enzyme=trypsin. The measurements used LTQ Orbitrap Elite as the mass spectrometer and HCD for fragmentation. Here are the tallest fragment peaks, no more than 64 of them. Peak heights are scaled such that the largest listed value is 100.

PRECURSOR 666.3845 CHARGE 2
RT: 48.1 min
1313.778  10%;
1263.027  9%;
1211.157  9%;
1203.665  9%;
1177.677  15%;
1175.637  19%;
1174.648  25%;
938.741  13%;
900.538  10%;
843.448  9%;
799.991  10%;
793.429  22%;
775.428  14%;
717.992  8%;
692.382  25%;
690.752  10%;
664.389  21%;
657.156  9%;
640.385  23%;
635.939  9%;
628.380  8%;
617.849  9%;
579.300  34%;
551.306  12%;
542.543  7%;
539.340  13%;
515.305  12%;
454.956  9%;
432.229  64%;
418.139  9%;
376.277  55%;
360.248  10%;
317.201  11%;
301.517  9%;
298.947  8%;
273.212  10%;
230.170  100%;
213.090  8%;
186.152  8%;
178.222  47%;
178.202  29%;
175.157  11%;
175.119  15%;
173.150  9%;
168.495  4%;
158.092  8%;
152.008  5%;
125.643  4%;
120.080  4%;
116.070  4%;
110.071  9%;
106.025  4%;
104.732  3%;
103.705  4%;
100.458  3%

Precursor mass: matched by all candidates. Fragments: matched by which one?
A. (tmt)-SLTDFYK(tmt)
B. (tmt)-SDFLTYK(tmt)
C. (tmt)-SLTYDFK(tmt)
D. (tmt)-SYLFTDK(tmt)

B

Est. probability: 0.99
Fragment ions:
230.170: cleaved tag
432.229: b2
376.277: y1
579.300: b3
692.382: b4
640.385: y3
793.429: b5
664.389: a4
539.340: y2
551.306: a3
317.201: b1
900.538: y5
120.080: immonium F